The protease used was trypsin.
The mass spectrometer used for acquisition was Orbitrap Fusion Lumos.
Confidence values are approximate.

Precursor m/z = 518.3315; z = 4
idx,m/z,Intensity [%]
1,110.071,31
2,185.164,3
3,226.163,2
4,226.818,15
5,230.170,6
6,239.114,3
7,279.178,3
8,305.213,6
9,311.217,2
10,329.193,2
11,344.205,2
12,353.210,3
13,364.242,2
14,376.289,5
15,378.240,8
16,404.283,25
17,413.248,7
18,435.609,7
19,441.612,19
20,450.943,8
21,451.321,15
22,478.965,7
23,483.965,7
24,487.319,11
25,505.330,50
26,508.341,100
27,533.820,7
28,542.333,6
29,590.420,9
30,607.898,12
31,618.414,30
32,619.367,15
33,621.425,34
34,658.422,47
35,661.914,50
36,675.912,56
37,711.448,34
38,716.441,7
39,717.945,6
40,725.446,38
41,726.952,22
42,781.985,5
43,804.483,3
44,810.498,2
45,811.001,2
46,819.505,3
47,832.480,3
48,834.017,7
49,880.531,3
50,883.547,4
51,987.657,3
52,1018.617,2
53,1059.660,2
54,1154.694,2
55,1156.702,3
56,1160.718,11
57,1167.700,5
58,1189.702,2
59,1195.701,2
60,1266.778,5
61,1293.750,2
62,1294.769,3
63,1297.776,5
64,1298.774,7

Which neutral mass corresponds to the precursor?
2069.297 Da [(m/z − 1.00728) × 4].

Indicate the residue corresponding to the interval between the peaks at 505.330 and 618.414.
Peak-to-peak difference 113.084; matches leucine or isoleucine (L/I), residue mass 113.084.

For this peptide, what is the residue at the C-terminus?
Lysine, i.e. K.

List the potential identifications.
#1 [TMTpro]-VTIHTARPGIVIGK[TMTpro] | 99%

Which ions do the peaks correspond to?
451.321 -> y1, 226.163 -> y1²⁺, 508.341 -> y2, 621.425 -> y3, 311.217 -> y3²⁺, 987.657 -> y7, 607.898 -> y9²⁺, 658.422 -> y10²⁺, 726.952 -> y11²⁺, 834.017 -> y13²⁺, 404.283 -> b1, 505.330 -> b2, 618.414 -> b3, 378.240 -> b4²⁺, 542.333 -> b7²⁺, 619.367 -> b9²⁺, 413.248 -> b9³⁺, 675.912 -> b10²⁺, 450.943 -> b10³⁺, 725.446 -> b11²⁺, 483.965 -> b11³⁺, 781.985 -> b12²⁺, 810.498 -> b13²⁺, 717.945 -> y11-H2O²⁺, 487.319 -> b2-H2O, 533.820 -> b7-NH3²⁺, 716.441 -> b11-H2O²⁺, 376.289 -> a1, 590.420 -> a3, 239.114 -> int HT, 329.193 -> int TAR, 110.071 -> imm. H, 305.213 -> whole tag, 811.001 -> b13²⁺ iso1

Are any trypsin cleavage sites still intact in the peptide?
It has none.

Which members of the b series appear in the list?
b1, b2, b3, b4, b7, b9, b10, b11, b12 and b13.